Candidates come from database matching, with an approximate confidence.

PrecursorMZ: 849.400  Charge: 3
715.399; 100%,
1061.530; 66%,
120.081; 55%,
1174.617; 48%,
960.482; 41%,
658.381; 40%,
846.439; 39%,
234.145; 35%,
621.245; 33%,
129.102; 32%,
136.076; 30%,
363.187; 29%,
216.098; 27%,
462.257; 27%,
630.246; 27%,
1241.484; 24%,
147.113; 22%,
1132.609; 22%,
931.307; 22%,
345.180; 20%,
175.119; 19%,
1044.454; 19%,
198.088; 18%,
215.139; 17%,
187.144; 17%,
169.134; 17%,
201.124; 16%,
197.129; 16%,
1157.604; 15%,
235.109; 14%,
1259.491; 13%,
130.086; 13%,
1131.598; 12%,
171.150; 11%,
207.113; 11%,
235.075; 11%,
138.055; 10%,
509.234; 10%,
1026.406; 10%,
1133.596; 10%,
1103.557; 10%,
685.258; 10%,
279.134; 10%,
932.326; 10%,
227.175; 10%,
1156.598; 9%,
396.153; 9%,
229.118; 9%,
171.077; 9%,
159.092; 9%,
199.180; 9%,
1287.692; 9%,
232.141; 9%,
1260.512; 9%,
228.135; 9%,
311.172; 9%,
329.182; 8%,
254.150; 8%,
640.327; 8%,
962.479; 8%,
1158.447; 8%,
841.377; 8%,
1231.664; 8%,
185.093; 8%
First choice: FSM(+15.99)SSEMDLNTLLTNMGPVVESK
Probability correct: 0.75
Alternative assignments: FSMSSEM(+15.99)DLNTLLTNMGPVVESK, probability 0.25
Protein match: Angiotensinogen (agt, A0A8C4E112)
Position in protein: 361-383
Species: Dicentrarchus labrax
Observed mass: 2545.178 Da
Marked peaks for the first candidate: 147.113 = y1 | 234.145 = y2 | 363.187 = y3 | 462.257 = y4 | 658.381 = y6 | 715.399 = y7 | 846.439 = y8 | 960.482 = y9 | 1061.530 = y10 | 1174.617 = y11 | 1287.692 = y12 | 235.109 = b2 | 685.258 = b6 | 1158.447 = b10 | 1259.491 = b11 | 129.102 = y1-H2O | 130.086 = y1-NH3 | 345.180 = y3-H2O | 1156.598 = y11-H2O | 1241.484 = b11-H2O | 207.113 = a2 | 169.134 = int(PV-CO) | 187.144 = int(TL-CO) | 197.129 = int(PV) | 198.088 = int(NT-H2O) | 199.180 = int(LL-CO) | 201.124 = int(DL-CO) | 215.139 = int(TL) | 216.098 = int(NT) | 227.175 = int(LL) | 228.135 = int(LN) | 229.118 = int(DL) | 235.075 = int(SM(+15.99)) | 254.150 = int(GPV) | 311.172 = int(LNT-H2O) | 329.182 = int(LNT) | 120.081 = immonium F

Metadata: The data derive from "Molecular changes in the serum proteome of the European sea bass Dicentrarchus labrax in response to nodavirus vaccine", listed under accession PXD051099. The sample under study is from Dicentrarchus labrax. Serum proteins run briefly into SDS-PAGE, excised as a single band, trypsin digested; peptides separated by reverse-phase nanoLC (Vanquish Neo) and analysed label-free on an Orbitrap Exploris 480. Sample conditions: material: blood serum. Protease used: trypsin. Recorded on Orbitrap Exploris 480.